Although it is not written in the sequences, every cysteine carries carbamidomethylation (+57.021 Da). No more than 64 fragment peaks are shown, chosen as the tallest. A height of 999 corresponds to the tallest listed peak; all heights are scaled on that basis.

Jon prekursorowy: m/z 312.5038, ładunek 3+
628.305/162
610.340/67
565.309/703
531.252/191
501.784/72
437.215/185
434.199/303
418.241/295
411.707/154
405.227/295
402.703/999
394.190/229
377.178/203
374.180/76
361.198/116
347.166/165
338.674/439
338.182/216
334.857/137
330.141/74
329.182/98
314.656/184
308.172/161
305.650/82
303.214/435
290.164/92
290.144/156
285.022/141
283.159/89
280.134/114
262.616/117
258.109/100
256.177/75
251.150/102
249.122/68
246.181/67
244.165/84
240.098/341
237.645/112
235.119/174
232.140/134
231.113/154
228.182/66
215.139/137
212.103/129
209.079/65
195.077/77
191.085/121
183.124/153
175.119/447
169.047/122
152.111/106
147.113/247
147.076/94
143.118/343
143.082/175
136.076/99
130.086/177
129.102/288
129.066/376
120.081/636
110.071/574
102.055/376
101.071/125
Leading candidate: IEQFDRK (0.98)
Elemental formula: C41H66N12O13
Monoisotopic mass: 934.4872 Da
Precursor error: +2.5 ppm
Explained intensity: 41%
Observed mass: 934.490 Da
Order not shown by the fragments: E2-Q3
Matched peaks: 147.113 y1; 303.214 y2; 152.111 y2++; 418.241 y3; 565.309 y4; 283.159 y4++; 411.707 y6++; 129.102 y1-H2O; 130.086 y1-NH3; 338.182 y5-H2O++; 338.674 y5-NH3++; 402.703 y6-H2O++; 215.139 a2; 101.071 immonium Q; 102.055 immonium E; 120.081 immonium F

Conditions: The proteins were cleaved with trypsin. Instrument = Orbitrap Exploris 480; fragmentation = HCD.